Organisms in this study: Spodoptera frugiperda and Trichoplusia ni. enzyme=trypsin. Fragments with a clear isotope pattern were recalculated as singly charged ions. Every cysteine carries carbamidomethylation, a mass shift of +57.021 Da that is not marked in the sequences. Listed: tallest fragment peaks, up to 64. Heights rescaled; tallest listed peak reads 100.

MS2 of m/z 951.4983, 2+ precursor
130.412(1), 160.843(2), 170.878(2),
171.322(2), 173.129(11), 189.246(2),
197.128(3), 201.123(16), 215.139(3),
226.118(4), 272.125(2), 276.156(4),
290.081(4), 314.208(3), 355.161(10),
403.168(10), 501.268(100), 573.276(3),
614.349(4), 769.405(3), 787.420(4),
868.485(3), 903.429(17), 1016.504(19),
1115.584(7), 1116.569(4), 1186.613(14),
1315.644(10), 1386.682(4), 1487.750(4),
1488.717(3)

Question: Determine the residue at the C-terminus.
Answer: The residue is lysine (K).

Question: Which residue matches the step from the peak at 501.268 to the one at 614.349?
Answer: The step is 113.081; leucine or isoleucine (L/I) has residue mass 113.084 and matches it.

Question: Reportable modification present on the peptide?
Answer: No modification to report.

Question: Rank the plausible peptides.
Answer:
1. SLLTTAEAVICEIPQEK: confident

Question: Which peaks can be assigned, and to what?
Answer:
m/z 173.13: a2
m/z 197.13: int LT-H2O
m/z 201.12: b2
m/z 215.14: int LT
m/z 226.12: int PQ
m/z 272.13: int AEA
m/z 276.16: y2
m/z 290.08: int CE
m/z 314.21: b3
m/z 355.16: int PQE
m/z 403.17: int ICE
m/z 501.27: y4
m/z 614.35: y5
m/z 769.41: b8-H2O
m/z 787.42: b8
m/z 868.49: b9-H2O
m/z 903.43: y7
m/z 1016.50: y8
m/z 1115.58: y9
m/z 1186.61: y10
m/z 1315.64: y11
m/z 1386.68: y12
m/z 1487.75: y13